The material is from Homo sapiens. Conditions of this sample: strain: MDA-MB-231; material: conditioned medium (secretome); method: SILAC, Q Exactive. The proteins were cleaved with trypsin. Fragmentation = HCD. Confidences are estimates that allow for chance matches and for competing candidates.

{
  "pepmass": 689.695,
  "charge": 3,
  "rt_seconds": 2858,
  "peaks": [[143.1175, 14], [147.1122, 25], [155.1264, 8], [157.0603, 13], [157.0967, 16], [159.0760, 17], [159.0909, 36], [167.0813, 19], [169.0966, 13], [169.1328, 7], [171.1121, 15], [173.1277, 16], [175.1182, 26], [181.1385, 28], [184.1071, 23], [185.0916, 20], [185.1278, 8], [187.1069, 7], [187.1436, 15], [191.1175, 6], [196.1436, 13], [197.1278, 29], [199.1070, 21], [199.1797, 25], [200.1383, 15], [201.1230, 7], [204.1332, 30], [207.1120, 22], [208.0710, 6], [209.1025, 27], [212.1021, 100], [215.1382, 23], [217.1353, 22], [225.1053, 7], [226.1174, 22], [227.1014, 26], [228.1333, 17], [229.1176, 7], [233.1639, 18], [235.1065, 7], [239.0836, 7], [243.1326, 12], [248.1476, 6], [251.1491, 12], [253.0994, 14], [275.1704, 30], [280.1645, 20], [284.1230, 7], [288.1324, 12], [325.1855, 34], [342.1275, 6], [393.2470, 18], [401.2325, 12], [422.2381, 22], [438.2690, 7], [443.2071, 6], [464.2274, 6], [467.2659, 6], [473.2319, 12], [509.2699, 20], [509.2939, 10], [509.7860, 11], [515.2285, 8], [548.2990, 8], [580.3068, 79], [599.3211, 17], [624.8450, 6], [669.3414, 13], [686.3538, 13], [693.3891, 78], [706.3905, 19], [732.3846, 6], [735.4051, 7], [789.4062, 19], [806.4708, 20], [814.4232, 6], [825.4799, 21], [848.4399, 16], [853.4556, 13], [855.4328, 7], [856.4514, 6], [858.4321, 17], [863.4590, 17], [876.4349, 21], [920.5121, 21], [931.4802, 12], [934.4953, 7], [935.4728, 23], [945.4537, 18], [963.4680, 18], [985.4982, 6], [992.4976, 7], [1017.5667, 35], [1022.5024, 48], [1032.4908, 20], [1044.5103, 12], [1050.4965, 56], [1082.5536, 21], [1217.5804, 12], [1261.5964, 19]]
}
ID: MLRFPSGSSSPNILASFAGK [99%]
Chemical formula: C92H147N25O27S
Protein match: Coiled-coil domain-containing protein 80 (CCDC80, Q76M96)
Residues: 129-148
Protein's organism: Homo sapiens
Stretches of unproven order: M1-R3, P5-S6
Interpreted peaks: 147.1122 is y1; 187.1069 is y2-NH3; 204.1332 is y2; 217.1353 is a2; 275.1704 is y3; 325.1855 is int(PNI); 401.2325 is b3; 422.2381 is y4; 438.2690 is int(PNIL); 473.2319 is b9-H2O^2; 509.2699 is y5; 509.2939 is y10^2; 548.2990 is b4; 580.3068 is y6; 693.3891 is y7; 732.3846 is b6; 789.4062 is b7; 806.4708 is y8; 848.4399 is a8; 858.4321 is b8-H2O; 876.4349 is b8; 920.5121 is y9; 935.4728 is a9; 945.4537 is b9-H2O; 963.4680 is b9; 1017.5667 is y10; 1022.5024 is a10; 1032.4908 is b10-H2O; 1050.4965 is b10; 1261.5964 is b12